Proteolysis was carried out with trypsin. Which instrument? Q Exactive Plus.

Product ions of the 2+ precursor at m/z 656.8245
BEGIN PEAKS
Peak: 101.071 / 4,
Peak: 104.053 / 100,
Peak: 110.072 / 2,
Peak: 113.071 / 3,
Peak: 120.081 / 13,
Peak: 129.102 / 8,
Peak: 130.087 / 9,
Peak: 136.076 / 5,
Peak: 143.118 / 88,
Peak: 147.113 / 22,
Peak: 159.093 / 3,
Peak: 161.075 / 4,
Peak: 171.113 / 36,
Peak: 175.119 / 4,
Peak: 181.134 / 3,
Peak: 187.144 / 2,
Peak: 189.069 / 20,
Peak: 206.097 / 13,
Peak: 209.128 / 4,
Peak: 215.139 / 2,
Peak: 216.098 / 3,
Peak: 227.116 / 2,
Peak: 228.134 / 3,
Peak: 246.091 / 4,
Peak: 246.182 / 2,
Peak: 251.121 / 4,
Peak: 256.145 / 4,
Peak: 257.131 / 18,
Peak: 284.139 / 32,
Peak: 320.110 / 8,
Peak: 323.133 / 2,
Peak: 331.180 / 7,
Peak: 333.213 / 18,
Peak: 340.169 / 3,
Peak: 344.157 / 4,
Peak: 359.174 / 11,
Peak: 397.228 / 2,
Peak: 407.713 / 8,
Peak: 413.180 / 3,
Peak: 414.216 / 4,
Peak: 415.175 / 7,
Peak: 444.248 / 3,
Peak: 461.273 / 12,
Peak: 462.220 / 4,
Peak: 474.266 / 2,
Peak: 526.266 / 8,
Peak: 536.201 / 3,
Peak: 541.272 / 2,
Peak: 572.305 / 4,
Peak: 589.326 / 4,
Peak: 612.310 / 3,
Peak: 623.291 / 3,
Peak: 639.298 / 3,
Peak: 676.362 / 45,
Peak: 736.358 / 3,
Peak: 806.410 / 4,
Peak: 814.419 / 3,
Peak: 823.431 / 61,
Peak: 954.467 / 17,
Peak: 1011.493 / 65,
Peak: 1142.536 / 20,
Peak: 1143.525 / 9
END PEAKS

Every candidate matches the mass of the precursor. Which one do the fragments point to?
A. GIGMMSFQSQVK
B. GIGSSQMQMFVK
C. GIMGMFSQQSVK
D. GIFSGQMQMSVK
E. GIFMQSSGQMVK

Which one? C, GIMGMFSQQSVK. For the b and y ions, the match counts are 10 for A, 5 for B, 12 for C, 5 for D and 5 for E.

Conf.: 99%
Fragment matches:
101.071	Q immonium
104.053	M immonium
120.081	F immonium
129.102	y1-H2O
130.087	y1-NH3
143.118	a2
147.113	y1
161.075	internal-MG-CO
171.113	b2
189.069	internal-MG
216.098	internal-SQ
246.182	y2
284.139	b3-H2O
320.110	internal-MGM
331.180	a4
333.213	y3
344.157	internal-SQQ
359.174	b4
444.248	y4-NH3
461.273	y4
572.305	y5-NH3
589.326	y5
676.362	y6
806.410	y7-NH3
823.431	y7
954.467	y8
1011.493	y9
1142.536	y10